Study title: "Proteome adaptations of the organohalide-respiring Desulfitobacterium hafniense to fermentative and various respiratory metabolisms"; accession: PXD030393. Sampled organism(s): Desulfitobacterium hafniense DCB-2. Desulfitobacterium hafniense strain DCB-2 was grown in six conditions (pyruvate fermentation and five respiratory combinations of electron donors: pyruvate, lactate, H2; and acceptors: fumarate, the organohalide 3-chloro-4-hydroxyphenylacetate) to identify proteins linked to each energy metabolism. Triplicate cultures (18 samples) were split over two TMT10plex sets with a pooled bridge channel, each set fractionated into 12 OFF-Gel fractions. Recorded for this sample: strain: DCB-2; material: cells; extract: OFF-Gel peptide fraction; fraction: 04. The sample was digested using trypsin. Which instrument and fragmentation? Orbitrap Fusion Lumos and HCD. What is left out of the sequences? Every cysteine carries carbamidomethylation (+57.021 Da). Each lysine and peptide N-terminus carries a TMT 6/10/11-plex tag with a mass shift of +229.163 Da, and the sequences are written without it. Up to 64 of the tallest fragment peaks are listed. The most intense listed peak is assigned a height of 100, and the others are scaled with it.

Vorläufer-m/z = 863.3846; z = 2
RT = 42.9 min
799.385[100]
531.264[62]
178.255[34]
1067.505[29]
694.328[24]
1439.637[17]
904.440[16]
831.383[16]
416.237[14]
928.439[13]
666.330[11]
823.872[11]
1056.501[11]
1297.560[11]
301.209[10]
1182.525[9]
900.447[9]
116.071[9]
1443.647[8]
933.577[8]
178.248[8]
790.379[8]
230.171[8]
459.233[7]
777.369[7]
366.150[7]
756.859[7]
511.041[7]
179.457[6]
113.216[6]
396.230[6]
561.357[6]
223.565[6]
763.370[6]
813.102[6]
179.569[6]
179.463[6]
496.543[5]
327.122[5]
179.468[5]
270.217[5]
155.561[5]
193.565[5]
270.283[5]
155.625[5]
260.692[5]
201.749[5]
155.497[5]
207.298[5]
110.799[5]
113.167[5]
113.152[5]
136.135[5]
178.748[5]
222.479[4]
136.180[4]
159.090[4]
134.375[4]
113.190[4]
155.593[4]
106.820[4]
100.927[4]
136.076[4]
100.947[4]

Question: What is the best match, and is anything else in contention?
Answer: ADDYPHQM[Oxidation]SGGM[Oxidation]R
Match confidence: 0.98
Also possible: none in contention

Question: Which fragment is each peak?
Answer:
b3 531.264
b4 694.328
prec-CH4SO++ 831.383
b2 416.237
b6 928.439
a4 666.330
b7 1056.501
b1 301.209
a6 900.447
intact tag 230.171
y5-CH4SO 459.233
y6-NH3++ 327.122
Imm-Y 136.076

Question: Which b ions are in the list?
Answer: b1, b2, b3, b4, b6 and b7.

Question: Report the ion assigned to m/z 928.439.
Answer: Ion b6 is the peak at m/z 928.439: the first 6 residues (ADDYPH), charge 1+.